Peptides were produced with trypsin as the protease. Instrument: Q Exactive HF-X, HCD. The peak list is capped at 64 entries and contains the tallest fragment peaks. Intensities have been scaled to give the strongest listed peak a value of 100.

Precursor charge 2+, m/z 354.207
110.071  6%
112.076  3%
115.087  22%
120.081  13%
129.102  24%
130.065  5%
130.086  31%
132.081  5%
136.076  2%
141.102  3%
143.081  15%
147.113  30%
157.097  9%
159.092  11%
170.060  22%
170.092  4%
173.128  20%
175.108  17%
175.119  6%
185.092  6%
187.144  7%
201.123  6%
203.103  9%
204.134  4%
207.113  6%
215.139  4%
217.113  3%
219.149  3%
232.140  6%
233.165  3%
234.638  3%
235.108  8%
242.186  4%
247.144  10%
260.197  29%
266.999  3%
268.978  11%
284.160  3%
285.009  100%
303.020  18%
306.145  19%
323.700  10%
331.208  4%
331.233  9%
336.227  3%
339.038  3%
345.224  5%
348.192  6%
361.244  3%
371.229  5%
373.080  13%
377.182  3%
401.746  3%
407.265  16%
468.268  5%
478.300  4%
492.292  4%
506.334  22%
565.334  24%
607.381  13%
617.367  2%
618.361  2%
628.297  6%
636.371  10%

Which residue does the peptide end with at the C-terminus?
K (lysine).

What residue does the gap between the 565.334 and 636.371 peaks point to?
The separation is 71.037, consistent with alanine (A) at residue mass 71.037.

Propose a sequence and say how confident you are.
AASFALK
Confidence: very strong, 99%

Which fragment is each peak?
147.113 is y1; 260.197 is y2; 331.233 is y3; 478.300 is y4; 565.334 is y5; 636.371 is y6; 143.081 is b2; 377.182 is b4; 129.102 is y1-H2O; 130.086 is y1-NH3; 242.186 is y2-H2O; 618.361 is y6-H2O; 115.087 is a2; 306.145 is internal-ASF; 120.081 is imm F

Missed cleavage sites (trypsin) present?
No missed cleavages.

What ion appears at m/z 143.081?
m/z 143.081 is assigned as b2, that is, the first 2 residues (AA), charge 1+.